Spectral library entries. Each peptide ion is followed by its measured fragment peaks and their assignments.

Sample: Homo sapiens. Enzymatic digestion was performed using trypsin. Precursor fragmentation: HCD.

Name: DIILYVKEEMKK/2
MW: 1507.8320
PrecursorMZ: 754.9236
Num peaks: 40
101.072 121
104.054 124 Imm-M
110.072 287
120.081 310
129.103 671 y1-H2O
130.087 174 y1-NH3
136.076 253 Imm-Y
147.113 317 y1
173.129 167
175.119 328
199.181 180 internal II-CO
201.124 770 a2
213.088 156
227.176 133 internal II
229.119 999 b2
233.165 132
275.208 104 y2
288.204 117
342.203 870 b3
406.250 109 y3
436.292 93
455.287 282 b4
527.785 118 y8++
531.327 92
535.293 106 y4
584.327 212 y9++
640.869 263 y10++
646.325 114 y5-H2O
664.336 159 y5
703.712 112
758.456 129
763.377 281
792.430 240 y6
889.493 111
891.510 312
908.457 113
1021.540 96
1054.562 693 y8
1167.647 399 y9
1280.734 145 y10
Confidence: confident, 99%

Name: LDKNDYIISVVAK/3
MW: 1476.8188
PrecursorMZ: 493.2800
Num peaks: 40
102.055 72
110.071 72
120.081 411
129.102 476 y1-H2O
130.087 157 y1-NH3
136.076 999 Imm-Y
147.113 286 y1
165.055 133
173.129 74
175.120 145
178.053 79
182.082 190
187.108 154 internal SV
189.102 70
199.181 70
200.140 83 y2-H2O
201.124 185 a2
204.135 87
210.026 73
214.180 150
218.150 349 y2
249.124 202
282.182 185
286.177 166 internal SVV
300.192 97 y3-NH3
317.219 237 y3
357.214 111 b3
361.179 166
393.141 93 internal NDY
398.856 341
416.865 72
482.236 146
503.320 337 y5
586.284 99 b5
597.262 107
616.402 289 y6
710.347 128
732.325 74 b6-NH3
743.443 111
749.347 200 b6
Confidence: confident, 99%

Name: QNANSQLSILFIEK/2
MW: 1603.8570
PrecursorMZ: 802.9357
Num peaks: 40
101.070 339 a1
110.071 315
120.081 482 Imm-F
129.102 429 y1-H2O
136.076 937
147.113 690 y1
185.092 249
198.087 301
226.082 441 b2-NH3
235.145 784
243.110 643 b2
257.125 208
258.145 284 y2-H2O
262.140 201
263.139 569
276.155 490 y2
313.150 237
314.145 245 b3
366.140 219
389.239 310 y3
426.237 228
498.193 306 b5-NH3
536.311 598 y4
649.388 436 y5
785.409 241
793.935 999 prec-H2O++
849.506 628 y7
951.481 217
952.483 242
957.465 530
962.592 651 y8
1014.973 303
1051.552 213 b10-H2O
1160.617 367
1162.599 220
1177.677 525 y10
1276.638 202
1291.713 505 y11
1348.711 242
1362.767 373 y12
Confidence: confident, 99%

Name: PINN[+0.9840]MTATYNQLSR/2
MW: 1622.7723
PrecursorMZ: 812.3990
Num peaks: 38
110.072 40
116.071 44
123.519 34
129.103 60
130.244 38
136.076 47 Imm-Y
138.142 38
144.306 37
155.118 53
159.770 47
175.120 71 y1
176.430 49
183.150 999 a2
193.189 43
200.141 98
211.145 274 b2
226.155 60
240.099 57
244.167 231
245.129 60 y2-NH3
262.154 113 y2
286.180 94
290.728 63
324.344 56
325.189 260 b3
361.121 64 internal NN[+0.9840]M
375.237 126 y3
427.003 82
440.215 450 b4
617.340 112 y5
780.410 396 y6
881.448 386 y7
952.488 568 y8
1053.541 601 y9
1184.580 104 y10
1396.639 77
1413.651 252 y12
1578.521 90
Confidence: confident, 98%